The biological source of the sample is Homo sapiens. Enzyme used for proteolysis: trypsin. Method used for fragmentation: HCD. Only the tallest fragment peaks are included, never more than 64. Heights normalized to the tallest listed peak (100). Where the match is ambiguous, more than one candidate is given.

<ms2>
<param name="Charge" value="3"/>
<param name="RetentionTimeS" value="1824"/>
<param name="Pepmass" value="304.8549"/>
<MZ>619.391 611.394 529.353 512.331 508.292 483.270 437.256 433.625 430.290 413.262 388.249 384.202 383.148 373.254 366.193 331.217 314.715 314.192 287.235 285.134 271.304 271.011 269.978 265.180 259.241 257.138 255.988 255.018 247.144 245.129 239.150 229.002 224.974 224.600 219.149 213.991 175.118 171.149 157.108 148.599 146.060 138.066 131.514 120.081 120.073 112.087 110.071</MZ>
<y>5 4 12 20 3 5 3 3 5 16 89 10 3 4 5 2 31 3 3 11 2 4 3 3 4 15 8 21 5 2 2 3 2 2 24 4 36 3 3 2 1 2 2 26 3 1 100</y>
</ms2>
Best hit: HFVVVRR (0.99)
Mods: none
Elemental formula: C42H69N15O8
Calculated monoisotopic mass: 911.5454 Da
Intensity explained: 82%
Backbone bonds with an ion: 6 of 6
Species: Homo sapiens
Precursor neutral mass: 911.543 Da
Ion assignments: 110.071 is imm H | 112.087 is imm R-NH3 | 120.081 is imm F | 157.108 is y1-H2O | 175.118 is y1 | 219.149 is int(FV-CO) | 247.144 is int(FV) | 257.138 is a2 | 265.180 is y4++ | 285.134 is b2 | 314.192 is y2-NH3 | 314.715 is y5++ | 331.217 is y2 | 366.193 is b3-H2O | 384.202 is b3 | 388.249 is y6++ | 413.262 is y3-NH3 | 430.290 is y3 | 483.270 is b4 | 512.331 is y4-NH3 | 529.353 is y4 | 611.394 is y5-NH3